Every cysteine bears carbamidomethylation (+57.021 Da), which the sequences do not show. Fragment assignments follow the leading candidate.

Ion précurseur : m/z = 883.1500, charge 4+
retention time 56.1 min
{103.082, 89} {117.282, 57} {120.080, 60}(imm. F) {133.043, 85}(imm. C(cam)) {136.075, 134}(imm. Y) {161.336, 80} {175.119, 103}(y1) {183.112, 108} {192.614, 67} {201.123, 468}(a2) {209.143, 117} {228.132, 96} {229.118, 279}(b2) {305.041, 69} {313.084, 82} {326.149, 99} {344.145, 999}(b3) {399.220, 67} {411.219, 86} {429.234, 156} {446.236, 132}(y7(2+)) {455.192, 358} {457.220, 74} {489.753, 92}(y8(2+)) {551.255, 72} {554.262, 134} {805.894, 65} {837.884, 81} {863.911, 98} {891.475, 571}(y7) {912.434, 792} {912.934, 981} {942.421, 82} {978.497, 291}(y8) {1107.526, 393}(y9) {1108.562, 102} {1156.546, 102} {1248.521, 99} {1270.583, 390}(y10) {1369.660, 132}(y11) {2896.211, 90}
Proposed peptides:
* IDDIYGDQHLVCTCPPM[+15.9949]EVYESPFSEQKR (tentative, 50%)
* IDDIYGDQH[+15.9949]LVCTCPPMEVYESPFSEQKR (speculative, 35%)
These differ only in where the modification sits.
Taxon: Homo sapiens | Observed mass: 3528.571 Da

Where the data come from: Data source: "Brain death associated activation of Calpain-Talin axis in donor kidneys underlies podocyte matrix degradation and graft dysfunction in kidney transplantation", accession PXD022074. Origin (species): Homo sapiens. Recorded for this sample: run type: fraction series; material: kidney cortex biopsy, pooled; fraction: gel slice 07. The peptides result from digestion with trypsin. The instrument used was Q Exactive HF.